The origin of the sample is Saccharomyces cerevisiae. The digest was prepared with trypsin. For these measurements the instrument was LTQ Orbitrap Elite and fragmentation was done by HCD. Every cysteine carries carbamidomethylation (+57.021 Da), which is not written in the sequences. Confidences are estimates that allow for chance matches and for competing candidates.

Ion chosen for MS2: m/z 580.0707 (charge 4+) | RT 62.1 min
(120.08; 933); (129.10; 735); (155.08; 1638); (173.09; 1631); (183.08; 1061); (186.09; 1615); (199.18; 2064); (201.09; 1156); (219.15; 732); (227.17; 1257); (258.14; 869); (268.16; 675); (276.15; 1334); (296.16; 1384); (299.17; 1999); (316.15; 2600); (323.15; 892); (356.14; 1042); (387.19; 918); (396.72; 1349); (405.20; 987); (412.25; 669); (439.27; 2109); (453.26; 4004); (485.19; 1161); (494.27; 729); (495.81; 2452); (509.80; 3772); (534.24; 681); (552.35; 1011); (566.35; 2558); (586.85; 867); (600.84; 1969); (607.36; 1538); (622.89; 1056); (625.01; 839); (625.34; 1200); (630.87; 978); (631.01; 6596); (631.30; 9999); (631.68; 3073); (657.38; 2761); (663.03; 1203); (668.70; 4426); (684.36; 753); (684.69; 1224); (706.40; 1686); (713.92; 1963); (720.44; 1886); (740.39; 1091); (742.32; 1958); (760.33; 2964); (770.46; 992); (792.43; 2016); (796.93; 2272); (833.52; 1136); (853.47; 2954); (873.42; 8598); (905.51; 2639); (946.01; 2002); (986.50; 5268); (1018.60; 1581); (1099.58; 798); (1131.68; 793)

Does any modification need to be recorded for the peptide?
No, none to report.

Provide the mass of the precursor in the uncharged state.
With 1.00728 as the proton mass, (m/z − 1.00728) × 4 = 2316.254 Da.

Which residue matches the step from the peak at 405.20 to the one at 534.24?
The distance between the peaks is 129.04, which fits the residue mass of glutamate (E), 129.04.

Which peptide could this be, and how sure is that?
EALLGQLLKDHLIIEPEEEK (near certain)

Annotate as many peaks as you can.
873.42 y7, 631.01 y16³⁺, 986.50 y8, 668.70 y17³⁺, 760.33 y6, 853.47 y14²⁺, 657.38 b12-H2O²⁺, 316.15 y5²⁺, 796.93 y13²⁺, 199.18 int(LL-CO), 946.01 y16²⁺, 299.17 int(LGQ), 600.84 b11-H2O²⁺, 713.92 b13-H2O²⁺, 742.32 y6-H2O, 706.40 y18³⁺, 173.09 a2, 186.09 int(GQ), 296.16 b3-H2O, 276.15 y2, 227.17 int(LL), 485.19 int(EPEE), 201.09 b2, 740.39 y12²⁺, 183.08 b2-H2O, 356.14 int(EPE), 770.46 b14-H2O²⁺, 405.20 y3, 387.19 y3-H2O, 258.14 y2-H2O, 1099.58 y9, 129.10 y1-H2O, 494.27 int(LKDH), 534.24 y4, 412.25 int(LLGQ)

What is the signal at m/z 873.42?
The ion y7 accounts for m/z 873.42: the last 7 residues (IEPEEEK), charge 1+.

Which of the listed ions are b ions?
b2.

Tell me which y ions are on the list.
y2, y3, y4, y5, y6, y7, y8, y9, y12, y13, y14, y16, y17 and y18.